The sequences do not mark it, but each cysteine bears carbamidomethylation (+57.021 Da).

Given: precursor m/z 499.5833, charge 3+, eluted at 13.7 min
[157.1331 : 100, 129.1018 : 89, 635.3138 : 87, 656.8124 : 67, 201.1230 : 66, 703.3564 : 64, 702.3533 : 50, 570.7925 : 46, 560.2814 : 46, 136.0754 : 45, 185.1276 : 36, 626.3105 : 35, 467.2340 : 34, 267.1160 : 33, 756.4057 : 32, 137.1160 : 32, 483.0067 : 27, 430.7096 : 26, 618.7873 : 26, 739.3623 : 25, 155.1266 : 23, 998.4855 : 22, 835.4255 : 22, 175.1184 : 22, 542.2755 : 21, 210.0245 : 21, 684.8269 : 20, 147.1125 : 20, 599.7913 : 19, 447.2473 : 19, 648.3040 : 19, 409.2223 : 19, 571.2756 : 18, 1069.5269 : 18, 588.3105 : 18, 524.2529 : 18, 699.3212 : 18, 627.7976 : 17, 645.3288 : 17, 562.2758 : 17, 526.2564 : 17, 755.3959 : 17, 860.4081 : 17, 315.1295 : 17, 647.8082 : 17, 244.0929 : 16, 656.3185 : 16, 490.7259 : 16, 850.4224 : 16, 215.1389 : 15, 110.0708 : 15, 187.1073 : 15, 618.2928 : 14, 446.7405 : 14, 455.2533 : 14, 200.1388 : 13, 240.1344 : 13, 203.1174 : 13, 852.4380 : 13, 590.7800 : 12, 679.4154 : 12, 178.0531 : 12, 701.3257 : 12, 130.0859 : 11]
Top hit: AINEAYK(+8)EDYHK(+8)
Confidence in the match: 0.99
PTMs: a heavy SILAC label on K7 and a heavy SILAC label on K12; Calculated mass: 1495.7278 Da; Cleavages seen: 8 of 11; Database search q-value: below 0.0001; Source protein: Annexin A6 (ANXA6, P08133); Taxon: Homo sapiens; Precursor neutral mass: 1495.728 Da; Residues whose order the peaks leave open: A1-I2, E8-D9, Y10-H11
Assignments:
imm(H) 110.0708
imm(Y) 136.0754
y1-H2O 137.1160
y1 155.1266
a2 157.1331
b2 185.1276
int NEA 315.1295
y3 455.2533
y8-H2O^2 526.2564
y9-H2O^2 590.7800
y9^2 599.7913
y10-H2O^2 647.8082
y10-NH3^2 648.3040
y10^2 656.8124
y5 699.3212
y6 835.4255
y7 998.4855
y8 1069.5269

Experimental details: Organism: Homo sapiens. Cleaved with trypsin. Fragmentation was carried out by HCD, with Orbitrap Fusion Lumos as the instrument.